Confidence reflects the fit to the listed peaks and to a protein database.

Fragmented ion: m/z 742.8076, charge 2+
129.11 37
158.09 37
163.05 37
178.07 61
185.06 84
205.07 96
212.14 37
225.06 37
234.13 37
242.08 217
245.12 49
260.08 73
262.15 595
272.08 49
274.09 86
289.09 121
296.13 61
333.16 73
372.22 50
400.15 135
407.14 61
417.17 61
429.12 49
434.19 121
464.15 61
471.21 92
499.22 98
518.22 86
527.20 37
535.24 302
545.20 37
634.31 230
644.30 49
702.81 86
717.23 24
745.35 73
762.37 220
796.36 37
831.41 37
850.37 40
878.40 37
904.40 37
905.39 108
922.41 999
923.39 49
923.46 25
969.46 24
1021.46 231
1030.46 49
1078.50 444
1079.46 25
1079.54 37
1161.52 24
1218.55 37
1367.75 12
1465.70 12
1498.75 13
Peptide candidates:
1. DSGM[Oxidation]GVC[Carbamidomethyl]QVTGDSR: 99%
Mods: oxidation on M4 and carbamidomethylation on C7
Formula: C55H93N19O25S2
Theoretical neutral mass: 1483.6031 Da
Precursor mass error: -1.7 ppm
Share of listed intensity explained: 75%
Source protein: Zonadhesin (ZAN, P57999)
Location: 1380-1393
Observed mass: 1483.601 Da
Order not shown by the fragments: D1-G3, G11-D12, S13-R14
Peak assignments:
129.11 37 ?
158.09 37 ?
163.05 37 ?
178.07 61 ?
185.06 84 b2-H2O
205.07 96 ?
212.14 37 ?
225.06 37 ?
234.13 37 ?
242.08 217 b3-H2O
245.12 49 y2-NH3
260.08 73 b3
262.15 595 y2
272.08 49 ?
274.09 86 ?
289.09 121 C[Carbamidomethyl]Q internal
296.13 61 ?
333.16 73 ?
372.22 50 ?
400.15 135 b5-CH4SO
407.14 61 ?
417.17 61 y4-NH3
429.12 49 ?
434.19 121 y4
464.15 61 b5
471.21 92 ?
499.22 98 b6-CH4SO
518.22 86 y5-NH3
527.20 37 ?
535.24 302 y5
545.20 37 b6-H2O
634.31 230 y6
644.30 49 ?
702.81 86 ?
717.23 24 ?
745.35 73 y7-NH3
762.37 220 y7
796.36 37 ?
831.41 37 ?
850.37 40 ?
878.40 37 ?
904.40 37 y8-H2O
905.39 108 y8-NH3
922.41 999 y8
923.39 49 ?
923.46 25 ?
969.46 24 ?
1021.46 231 y9
1030.46 49 ?
1078.50 444 y10
1079.46 25 ?
1079.54 37 ?
1161.52 24 y11-CH4SO
1218.55 37 y12-CH4SO
1367.75 12 ?
1465.70 12 ?
1498.75 13 ?

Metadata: The sample was sourced from Oryctolagus cuniculus cuniculus. Proteins were subjected to digestion with trypsin. Source instrument: TripleTOF 5600.